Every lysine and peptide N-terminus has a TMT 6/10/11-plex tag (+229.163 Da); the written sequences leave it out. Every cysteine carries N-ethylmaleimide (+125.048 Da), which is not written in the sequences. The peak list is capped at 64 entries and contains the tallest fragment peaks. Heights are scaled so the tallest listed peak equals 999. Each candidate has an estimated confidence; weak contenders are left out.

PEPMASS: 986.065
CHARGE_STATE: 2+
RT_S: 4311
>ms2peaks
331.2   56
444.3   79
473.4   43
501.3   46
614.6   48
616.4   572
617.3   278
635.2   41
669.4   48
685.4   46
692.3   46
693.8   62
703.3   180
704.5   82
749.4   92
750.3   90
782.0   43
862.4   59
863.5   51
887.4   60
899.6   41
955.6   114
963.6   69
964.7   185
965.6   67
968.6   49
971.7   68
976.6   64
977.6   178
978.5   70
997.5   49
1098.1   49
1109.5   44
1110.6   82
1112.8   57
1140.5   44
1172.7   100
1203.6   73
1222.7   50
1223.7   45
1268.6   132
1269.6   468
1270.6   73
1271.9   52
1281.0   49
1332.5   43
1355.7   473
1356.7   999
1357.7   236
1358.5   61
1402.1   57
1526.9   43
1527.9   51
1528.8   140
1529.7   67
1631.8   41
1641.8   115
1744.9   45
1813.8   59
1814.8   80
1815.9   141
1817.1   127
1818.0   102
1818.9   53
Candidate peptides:
* TIGDSPPVLLGGPVYTR: high, 99%
Modified residues: only the fixed ones
Chemical formula: C87[13C]4H148N21[15N]O26
Calculated mass: 1970.1040 Da
Bond coverage: 8 of 16
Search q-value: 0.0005
Neutral mass: 1970.115 Da
Order not fixed by the main ion series: P6-L9, G12-R17
Ions assigned: 331.2 is b1, 444.3 is b2, 473.4 is a3, 501.3 is b3, 616.4 is b4, 685.4 is b5-H2O, 692.3 is y6, 703.3 is b5, 704.5 is b5 iso1, 749.4 is y7, 862.4 is y8, 968.6 is a8, 1109.5 is b9, 1222.7 is b10, 1223.7 is b10 iso1, 1268.6 is y12, 1355.7 is y13, 1527.9 is y15

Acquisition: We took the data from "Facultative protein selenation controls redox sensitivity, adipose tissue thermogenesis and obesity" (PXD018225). Sample source (organism): Mus musculus. The study developed a mass spectrometric method to detect selenium incorporated into proteins in place of sulfur, focusing on thermogenic adipose tissue in mice. It examined facultative selenocysteine incorporation at cysteine sites such as UCP1 C253 and the effect of dietary selenium supplementation. enzyme=trypsin. MS/MS on LTQ Orbitrap Velos, fragmentation by CID. MS2 resolution: low (0.5 m/z tolerance).